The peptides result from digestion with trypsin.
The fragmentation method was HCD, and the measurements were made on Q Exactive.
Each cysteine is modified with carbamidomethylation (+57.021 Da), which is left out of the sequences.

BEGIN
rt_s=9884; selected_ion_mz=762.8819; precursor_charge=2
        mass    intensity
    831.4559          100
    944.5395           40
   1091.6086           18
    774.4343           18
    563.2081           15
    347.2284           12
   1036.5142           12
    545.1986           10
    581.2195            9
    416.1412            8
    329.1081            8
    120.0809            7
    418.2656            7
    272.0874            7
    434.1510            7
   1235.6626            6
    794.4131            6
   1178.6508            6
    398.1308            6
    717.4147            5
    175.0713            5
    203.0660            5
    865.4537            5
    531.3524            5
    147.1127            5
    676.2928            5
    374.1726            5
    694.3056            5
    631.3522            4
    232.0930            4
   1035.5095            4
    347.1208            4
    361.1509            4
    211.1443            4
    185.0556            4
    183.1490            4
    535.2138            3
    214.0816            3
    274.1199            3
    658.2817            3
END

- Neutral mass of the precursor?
  The calculation (m/z − 1.00728) × 2 returns 1523.749 Da.

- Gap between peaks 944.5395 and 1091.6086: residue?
  Observed 147.0691, residue mass 147.0684, matched to phenylalanine (F).

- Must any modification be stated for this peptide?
  Nope.

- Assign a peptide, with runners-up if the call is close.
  {"DSSGSFIGGGELASLK": 0.99}

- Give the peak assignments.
  immonium F (120.08), y1+ (147.11), a2+ (175.07), b2-H2O+ (185.06), b2+ (203.07), int(SSG-H2O) (214.08), int(SSG) (232.09), b3-H2O+ (272.09), b4-H2O+ (329.11), b4+ (347.12), y3+ (347.23), b5-H2O+ (416.14), y4+ (418.27), b5+ (434.15), y5+ (531.35), b6-H2O+ (563.21), b6+ (581.22), b7-H2O+ (676.29), b7+ (694.31), y7+ (717.41), y8+ (774.43), y9+ (831.46), y10+ (944.54), y11+ (1091.61), y12+ (1178.65), y13+ (1235.66)

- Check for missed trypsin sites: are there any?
  None present.

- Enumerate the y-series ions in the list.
  y1, y3, y4, y5, y7, y8, y9, y10, y11, y12 and y13.

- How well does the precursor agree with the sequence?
  Calculation gives m/z 762.8807, hence an error of +1.6 ppm.